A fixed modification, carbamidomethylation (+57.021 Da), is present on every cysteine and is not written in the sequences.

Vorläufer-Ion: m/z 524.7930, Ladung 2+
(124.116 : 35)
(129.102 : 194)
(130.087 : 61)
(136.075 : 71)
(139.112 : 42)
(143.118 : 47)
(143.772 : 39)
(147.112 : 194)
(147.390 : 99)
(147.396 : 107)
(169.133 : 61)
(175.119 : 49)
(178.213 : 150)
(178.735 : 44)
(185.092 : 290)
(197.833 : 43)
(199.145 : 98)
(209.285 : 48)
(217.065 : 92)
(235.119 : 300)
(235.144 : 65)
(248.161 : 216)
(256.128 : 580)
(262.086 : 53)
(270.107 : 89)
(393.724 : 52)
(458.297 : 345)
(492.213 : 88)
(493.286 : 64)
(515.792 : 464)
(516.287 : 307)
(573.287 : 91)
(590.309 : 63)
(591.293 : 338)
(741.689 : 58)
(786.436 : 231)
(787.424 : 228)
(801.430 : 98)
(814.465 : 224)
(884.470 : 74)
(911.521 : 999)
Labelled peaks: y1 (147.112); y2 (248.161); y4 (458.297); y8 (814.465); y9 (911.521); b2 (235.119); b6 (591.293); b8 (801.430); y1-H2O (129.102); y1-NH3 (130.087); b9-H2O (884.470); p-H2O(2+) (515.792); p-NH3(2+) (516.287); int(PGD) (270.107)
Leading candidate: HPGDLAPLTK, near certain
Formula: C47H77N13O14
Error: +0.1 ppm
Explained intensity: 57%
Source protein: Fatty-acid amide hydrolase 2 isoform X1 (LOC113503701, A0A7E5WLE5)
Location: 294-303
Species: Trichoplusia ni
Measured neutral mass: 1047.571 Da

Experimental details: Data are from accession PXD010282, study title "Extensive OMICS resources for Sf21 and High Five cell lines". The study covers Spodoptera frugiperda and Trichoplusia ni. Experimental condition: strain: High Five; material: cells; extract: tryptic peptides, high pH reversed-phase prefractionated; method: MaxQuant Andromeda peak list, HCD FTMS. Cleaved with trypsin. Fragment peaks have been charge-reduced to 1+ wherever their charge could be determined.